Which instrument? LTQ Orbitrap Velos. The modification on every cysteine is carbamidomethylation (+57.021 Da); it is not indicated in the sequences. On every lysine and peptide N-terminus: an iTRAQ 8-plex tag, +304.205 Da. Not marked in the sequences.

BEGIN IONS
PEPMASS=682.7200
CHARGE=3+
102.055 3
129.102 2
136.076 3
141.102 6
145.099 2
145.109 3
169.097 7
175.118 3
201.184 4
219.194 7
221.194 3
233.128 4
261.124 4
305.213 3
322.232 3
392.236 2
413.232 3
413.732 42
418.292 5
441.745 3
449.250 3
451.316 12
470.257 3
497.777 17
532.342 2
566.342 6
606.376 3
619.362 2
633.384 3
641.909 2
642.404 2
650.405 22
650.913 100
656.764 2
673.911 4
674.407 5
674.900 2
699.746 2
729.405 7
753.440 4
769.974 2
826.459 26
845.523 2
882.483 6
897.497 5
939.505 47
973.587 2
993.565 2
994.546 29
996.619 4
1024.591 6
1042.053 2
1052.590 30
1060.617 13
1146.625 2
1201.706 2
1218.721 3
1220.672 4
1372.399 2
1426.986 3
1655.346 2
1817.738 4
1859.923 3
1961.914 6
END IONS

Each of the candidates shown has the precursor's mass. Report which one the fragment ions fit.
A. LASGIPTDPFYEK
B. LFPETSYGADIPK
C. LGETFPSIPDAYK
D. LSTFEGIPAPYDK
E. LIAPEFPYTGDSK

Which one? D, LSTFEGIPAPYDK.

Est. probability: 0.99
Fragment ions: immonium E 102.055; immonium Y 136.076; PA-CO internal 141.102; PA internal 169.097; PY-CO internal 233.128; PY internal 261.124; intact tag 305.213; y4(2+) 413.732; b1 418.292; y5(2+) 449.250; y1 451.316; y6(2+) 497.777; y2 566.342; b3 606.376; y3 729.405; b4 753.440; y4 826.459; b5 882.483; y5 897.497; b6 939.505; y6 994.546; a7 1024.591; b7 1052.590; b9 1220.672